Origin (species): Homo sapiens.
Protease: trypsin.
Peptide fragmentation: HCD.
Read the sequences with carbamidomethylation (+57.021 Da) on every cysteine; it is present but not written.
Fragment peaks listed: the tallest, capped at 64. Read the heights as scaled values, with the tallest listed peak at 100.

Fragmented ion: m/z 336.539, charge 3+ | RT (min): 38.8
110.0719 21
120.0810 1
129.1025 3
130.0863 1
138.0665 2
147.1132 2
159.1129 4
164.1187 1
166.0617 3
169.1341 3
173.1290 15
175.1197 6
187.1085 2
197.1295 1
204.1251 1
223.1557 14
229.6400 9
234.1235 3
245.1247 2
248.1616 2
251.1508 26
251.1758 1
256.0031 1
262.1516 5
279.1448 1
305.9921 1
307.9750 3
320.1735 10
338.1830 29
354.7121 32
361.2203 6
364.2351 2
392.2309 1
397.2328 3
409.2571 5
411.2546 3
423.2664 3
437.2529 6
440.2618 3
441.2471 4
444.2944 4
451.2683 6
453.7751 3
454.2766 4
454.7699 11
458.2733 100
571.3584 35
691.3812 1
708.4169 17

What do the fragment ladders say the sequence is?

The precursor ion (m/z 336.539, charge 3+) has a neutral mass of 1006.595 Da.

From a start of water plus a proton (19.018), the y ions read from the C-terminal end:
y1 175.1197: +156.1019 = R
y2 262.1516: +87.0319 = S
y3 361.2203: +99.0687 = V
y4 458.2733: +97.0530 = P
y5 571.3584: +113.0851 = L/I
y6 708.4169: +137.0585 = H
The whole peptide (MH+) lies 299.19 above the last y ion, matching an open gap

b ions, from the N-terminus, starting at a proton (1.007):
b2 187.1085: +186.1012 = maybe S + V; order not shown
b4 437.2529: +250.1444 = maybe H + L/I; order not shown

The complement of y 708.4169 lies 113.08 from b 187.1085: L/I

What the steps support is [gap 186.1012]LHLPVSR; they leave the rest open. Any L could be I.

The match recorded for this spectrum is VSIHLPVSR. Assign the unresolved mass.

186.1012 Da is VS, whose residues add up to 186.100.
Calculated mass 1006.592 Da; observed 1006.595 Da.

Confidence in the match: 0.99
Ions assigned: 110.0719: H immonium, 159.1129: a2, 169.1341: int. PV-CO, 175.1197: y1, 187.1085: b2, 197.1295: int. PV, 223.1557: int. IH-CO, 229.6400: y4++, 245.1247: y2-NH3, 251.1508: int. IH, 262.1516: y2, 320.1735: int. SIH-H2O, 338.1830: int. SIH, 354.7121: y6++, 361.2203: y3, 364.2351: int. IHL, 409.2571: a4, 411.2546: y7++, 437.2529: b4, 440.2618: y4-H2O, 441.2471: y4-NH3, 451.2683: int. SIHL, 454.7699: y8++, 458.2733: y4, 571.3584: y5, 708.4169: y6